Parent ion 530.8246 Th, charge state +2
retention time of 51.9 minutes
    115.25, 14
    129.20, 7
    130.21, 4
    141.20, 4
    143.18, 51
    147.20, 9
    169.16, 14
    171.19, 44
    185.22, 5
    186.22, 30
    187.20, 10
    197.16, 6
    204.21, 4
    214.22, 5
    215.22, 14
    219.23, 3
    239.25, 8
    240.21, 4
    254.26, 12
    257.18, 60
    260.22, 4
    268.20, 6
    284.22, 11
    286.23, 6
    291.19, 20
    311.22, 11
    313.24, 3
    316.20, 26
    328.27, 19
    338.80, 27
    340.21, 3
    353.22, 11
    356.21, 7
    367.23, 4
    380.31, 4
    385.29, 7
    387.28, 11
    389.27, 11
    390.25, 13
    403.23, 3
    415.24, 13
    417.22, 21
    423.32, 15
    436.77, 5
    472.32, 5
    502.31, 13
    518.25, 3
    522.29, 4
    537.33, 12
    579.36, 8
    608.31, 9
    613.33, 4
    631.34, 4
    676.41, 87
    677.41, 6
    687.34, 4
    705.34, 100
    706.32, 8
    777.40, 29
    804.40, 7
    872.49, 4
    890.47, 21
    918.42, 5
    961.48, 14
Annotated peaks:
147.20	y1
260.22	y2
423.32	y3
579.36	y5
676.41	y6
338.80	y6 2+
777.40	y7
389.27	y7 2+
890.47	y8
961.48	y9
171.19	b2
284.22	b3
385.29	b4
129.20	y1-H2O
872.49	y8-H2O
367.23	b4-H2O
143.18	a2
677.41	y6 M+1
Top hit: VALTPGVYIK (0.99)
Chemical formula: C51H85N11O13
Theoretical neutral mass: 1059.6328 Da
Precursor mass error: +1.7 ppm
Share of listed intensity explained: 39%
Bond coverage: 8 of 9
Organism: Salmonella phage
Residues whose order the peaks leave open: G6-V7

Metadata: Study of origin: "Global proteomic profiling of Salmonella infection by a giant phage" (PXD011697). organism=Salmonella phage SPN3US. The study asks whether mass spectrometry can characterise the proteome of the giant Salmonella phage SPN3US during liquid infection of Salmonella Typhimurium. Cultures were infected with phage or mock-infected with buffer and sampled at several time points after infection. Whole-cell proteins were separated by SDS-PAGE and each lane was cut into slices for LC-MS/MS. Sample details: material: cells; medium: M9CA medium with glucose. The proteins had been digested by trypsin. Acquisition was done on Orbitrap Fusion Lumos. Low-resolution MS/MS; allow 0.5 m/z on fragment masses.